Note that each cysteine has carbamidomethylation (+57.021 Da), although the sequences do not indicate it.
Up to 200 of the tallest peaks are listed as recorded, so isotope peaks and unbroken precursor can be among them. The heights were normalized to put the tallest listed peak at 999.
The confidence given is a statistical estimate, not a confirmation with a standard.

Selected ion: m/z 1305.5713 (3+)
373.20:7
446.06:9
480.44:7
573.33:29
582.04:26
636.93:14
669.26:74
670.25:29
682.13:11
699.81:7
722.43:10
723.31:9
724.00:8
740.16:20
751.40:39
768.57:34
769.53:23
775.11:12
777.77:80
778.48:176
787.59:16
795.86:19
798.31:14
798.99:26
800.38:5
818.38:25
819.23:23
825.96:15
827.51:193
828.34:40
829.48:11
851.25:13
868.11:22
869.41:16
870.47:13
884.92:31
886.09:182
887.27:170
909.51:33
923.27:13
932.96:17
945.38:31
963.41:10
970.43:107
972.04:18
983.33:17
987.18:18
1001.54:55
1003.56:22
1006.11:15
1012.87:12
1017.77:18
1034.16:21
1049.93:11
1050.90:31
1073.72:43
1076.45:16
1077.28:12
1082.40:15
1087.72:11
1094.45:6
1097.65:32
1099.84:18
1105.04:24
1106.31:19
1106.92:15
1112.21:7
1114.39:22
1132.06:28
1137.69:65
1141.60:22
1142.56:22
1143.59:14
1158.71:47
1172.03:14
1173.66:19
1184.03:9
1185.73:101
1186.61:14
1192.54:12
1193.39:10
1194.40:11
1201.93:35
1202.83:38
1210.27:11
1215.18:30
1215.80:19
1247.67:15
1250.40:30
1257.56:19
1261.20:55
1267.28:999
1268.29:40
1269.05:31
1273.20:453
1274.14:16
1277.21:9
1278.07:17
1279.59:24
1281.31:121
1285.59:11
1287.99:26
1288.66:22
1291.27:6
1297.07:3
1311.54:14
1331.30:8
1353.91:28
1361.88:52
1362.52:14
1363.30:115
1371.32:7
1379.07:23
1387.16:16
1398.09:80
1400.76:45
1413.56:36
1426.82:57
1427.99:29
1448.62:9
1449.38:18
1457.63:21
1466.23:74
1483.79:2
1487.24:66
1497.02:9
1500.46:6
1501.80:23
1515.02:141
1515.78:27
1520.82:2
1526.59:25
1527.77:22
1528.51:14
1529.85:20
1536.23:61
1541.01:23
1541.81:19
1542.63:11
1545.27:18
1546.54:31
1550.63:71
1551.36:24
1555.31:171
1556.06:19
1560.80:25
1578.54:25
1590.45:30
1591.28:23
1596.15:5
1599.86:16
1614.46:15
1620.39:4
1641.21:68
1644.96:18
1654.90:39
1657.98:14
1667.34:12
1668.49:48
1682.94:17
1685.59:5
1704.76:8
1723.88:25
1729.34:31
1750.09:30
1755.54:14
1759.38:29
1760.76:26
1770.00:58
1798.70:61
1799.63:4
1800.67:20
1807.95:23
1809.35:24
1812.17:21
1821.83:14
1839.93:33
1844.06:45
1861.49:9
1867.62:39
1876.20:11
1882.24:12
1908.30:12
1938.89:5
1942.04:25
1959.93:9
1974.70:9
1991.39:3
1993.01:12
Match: ELSSGQDVAHS(+79.97)PQESALCGLDVPGGEAAADGGHCLSQK - 70%; else ELS(+79.97)SGQDVAHSPQESALCGLDVPGGEAAADGGHCLSQK - 5%; else ELSS(+79.97)GQDVAHSPQESALCGLDVPGGEAAADGGHCLSQK - 5%; else ELSSGQDVAHSPQES(+79.97)ALCGLDVPGGEAAADGGHCLSQK - 5%
The peaks do not settle the modification site.
Peak assignments (top candidate):
| m/z | ion |
|---|---|
| 886.09 | y8 |
| 1001.54 | y9 +D |
| 1400.76 | y14 |
| 777.77 | y16 2+ +PG |
| 827.51 | y17 2+ +V |
| 970.43 | y20 2+ +GLD |
| 1185.73 | y24 2+ |
| 1288.66 | b12 |
| 1515.02 | y29 2+ or b30 2+ |
| 1273.20 | prec-H3PO4 3+ |

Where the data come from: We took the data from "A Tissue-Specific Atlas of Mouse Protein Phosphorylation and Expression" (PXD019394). Sample: Mus musculus. Recorded for this sample: run type: fraction series; material: testis; extract: phosphopeptides, SCX-IMAC enrichment; fraction: 9. Enzyme: trypsin. How were the spectra acquired? On LTQ Orbitrap, using CID. Fragments were measured at unit resolution, so match them within 0.5 m/z.